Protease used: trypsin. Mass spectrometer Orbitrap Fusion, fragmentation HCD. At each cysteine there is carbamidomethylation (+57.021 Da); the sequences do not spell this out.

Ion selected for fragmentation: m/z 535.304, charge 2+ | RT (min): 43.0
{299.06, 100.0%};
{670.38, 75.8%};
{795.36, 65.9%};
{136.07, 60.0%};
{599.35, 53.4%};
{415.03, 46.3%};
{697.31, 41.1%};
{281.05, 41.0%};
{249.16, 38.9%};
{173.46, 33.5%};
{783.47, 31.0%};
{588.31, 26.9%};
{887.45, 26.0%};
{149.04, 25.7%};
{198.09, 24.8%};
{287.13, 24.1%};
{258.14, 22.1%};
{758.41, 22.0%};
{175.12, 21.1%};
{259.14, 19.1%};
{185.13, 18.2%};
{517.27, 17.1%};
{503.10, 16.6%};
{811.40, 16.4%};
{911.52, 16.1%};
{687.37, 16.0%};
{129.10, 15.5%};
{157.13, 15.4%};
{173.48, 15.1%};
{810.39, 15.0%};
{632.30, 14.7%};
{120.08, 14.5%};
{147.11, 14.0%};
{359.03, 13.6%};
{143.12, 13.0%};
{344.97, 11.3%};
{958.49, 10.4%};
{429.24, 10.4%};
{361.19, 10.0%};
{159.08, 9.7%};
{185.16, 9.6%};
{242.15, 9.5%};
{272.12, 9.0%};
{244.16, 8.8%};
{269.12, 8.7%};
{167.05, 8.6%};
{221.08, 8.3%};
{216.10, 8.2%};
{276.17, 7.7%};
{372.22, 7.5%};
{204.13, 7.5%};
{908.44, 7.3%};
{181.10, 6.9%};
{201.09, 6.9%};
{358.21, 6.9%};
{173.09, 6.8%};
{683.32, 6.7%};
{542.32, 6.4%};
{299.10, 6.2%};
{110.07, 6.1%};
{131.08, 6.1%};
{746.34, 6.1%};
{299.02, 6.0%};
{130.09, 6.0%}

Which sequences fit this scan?
GTGAIAGLAGGPK (confidence 0.99)

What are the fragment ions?
129.10 y1-H2O | 130.09 y1-NH3 | 131.08 a2 | 147.11 y1 | 159.08 b2 | 198.09 b3-H2O | 216.10 b3 | 242.15 int(GAI) | 244.16 y2 | 259.14 a4 | 269.12 b4-H2O | 287.13 b4 | 358.21 y4 | 429.24 y5 | 542.32 y6 | 599.35 y7 | 670.38 y8 | 783.47 y9 | 911.52 y11